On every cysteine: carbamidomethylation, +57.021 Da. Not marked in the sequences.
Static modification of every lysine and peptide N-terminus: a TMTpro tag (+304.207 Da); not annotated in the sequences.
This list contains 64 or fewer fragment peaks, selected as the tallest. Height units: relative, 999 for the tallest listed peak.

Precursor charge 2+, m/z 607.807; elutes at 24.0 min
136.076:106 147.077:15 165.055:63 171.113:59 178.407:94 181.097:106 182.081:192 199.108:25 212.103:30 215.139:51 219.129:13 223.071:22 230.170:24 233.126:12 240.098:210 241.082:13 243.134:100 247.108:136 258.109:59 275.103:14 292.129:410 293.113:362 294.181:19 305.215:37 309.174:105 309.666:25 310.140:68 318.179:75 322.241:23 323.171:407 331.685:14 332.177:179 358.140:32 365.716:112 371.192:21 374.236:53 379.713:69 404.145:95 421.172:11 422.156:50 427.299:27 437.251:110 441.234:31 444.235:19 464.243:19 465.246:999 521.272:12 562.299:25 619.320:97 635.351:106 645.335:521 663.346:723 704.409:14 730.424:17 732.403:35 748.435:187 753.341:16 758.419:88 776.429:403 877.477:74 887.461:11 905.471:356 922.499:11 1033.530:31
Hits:
1. CPTLEQY [99%]
Modifications: only the fixed ones; Molecular formula: C47[13C]7H84N10[15N]2O17S; Monoisotopic mass: 1213.5974 Da; Cleavages seen: 6 of 6; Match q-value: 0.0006; Source protein: T-complex protein 1 subunit epsilon (CCT5, P48643); Protein positions: 440-446; Precursor neutral mass: 1213.599 Da; Cleavage: one end was not made by the enzyme; Residues whose order the peaks leave open: none
Assignments: y1 at 182.081; y2 at 310.140; b1 at 465.246; b2 at 562.299; b3 at 663.346; b4 at 776.429; b5 at 905.471; b6 at 1033.530; y2-H2O at 292.129; y2-NH3 at 293.113; y3-H2O at 421.172; y3-NH3 at 422.156; b3-H2O at 645.335; b4-H2O at 758.419; b5-H2O at 887.461; a1 at 437.251; a3 at 635.351; a4 at 748.435; a5 at 877.477; internal PT-CO at 171.113; internal PT-H2O at 181.097; internal PT at 199.108; internal TL at 215.139; internal EQ-H2O at 240.098; internal LE at 243.134; internal EQ at 258.109; internal LEQ at 371.192; internal PTLE at 441.234; Imm-Y at 136.076; whole tag at 305.215

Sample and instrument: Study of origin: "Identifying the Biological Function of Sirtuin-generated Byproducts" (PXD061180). Sample organism: Homo sapiens. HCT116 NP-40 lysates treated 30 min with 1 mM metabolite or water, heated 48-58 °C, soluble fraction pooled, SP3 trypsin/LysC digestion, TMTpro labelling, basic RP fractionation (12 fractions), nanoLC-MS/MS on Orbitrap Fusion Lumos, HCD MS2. Sample conditions: strain: HCT116; material: cell lysate; extract: soluble fraction after 48-58 °C heat gradient; multiplexed treatments: water control, O-acetyl-ADP-ribose, ADP-ribose, nicotinamide, NAD, AMP (1 mM each). Protease: trypsin. The fragmentation method was HCD, and the measurements were made on Orbitrap Fusion Lumos.